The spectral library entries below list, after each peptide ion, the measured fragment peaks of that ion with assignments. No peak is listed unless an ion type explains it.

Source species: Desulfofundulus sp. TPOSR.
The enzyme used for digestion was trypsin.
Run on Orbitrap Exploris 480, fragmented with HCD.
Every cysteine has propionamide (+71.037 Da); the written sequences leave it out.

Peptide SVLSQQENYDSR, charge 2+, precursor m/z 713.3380
101.071 10 imm Q
159.113 63 a2
173.130 4 LS-CO internal
175.120 5 y1
187.108 70 b2
201.124 10 LS internal
216.099 10 SQ internal
257.126 2 QQ internal
262.152 46 y2
282.185 3 b3-H2O
300.193 22 b3
311.173 4 LSQ-H2O internal
329.184 4 LSQ internal
344.158 4 SQQ internal
369.214 6 b4-H2O
377.179 13 y3
387.226 6 b4
447.193 4 y7-H2O^2
456.195 2 y7^2
457.242 3 LSQQ internal
497.272 3 b5-H2O
511.222 13 y8-H2O^2
520.227 5 y8^2
540.248 10 y4
555.232 5 y9-NH3^2
563.743 5 y9^2
611.283 5 y10-H2O^2
611.768 3 y10-NH3^2
620.292 6 y10^2
637.256 3 y5-NH3
643.343 2 b6
654.285 26 y5
765.323 4 y6-H2O
783.329 44 y6
893.383 6 y7-H2O
894.362 17 y7-NH3
911.389 66 y7
1021.433 4 y8-H2O
1022.427 14 y8-NH3
1039.448 36 y8
1108.460 7 y9-H2O
1109.458 12 y9-NH3
1126.480 100 y9
1239.568 34 y10
How sure: 99%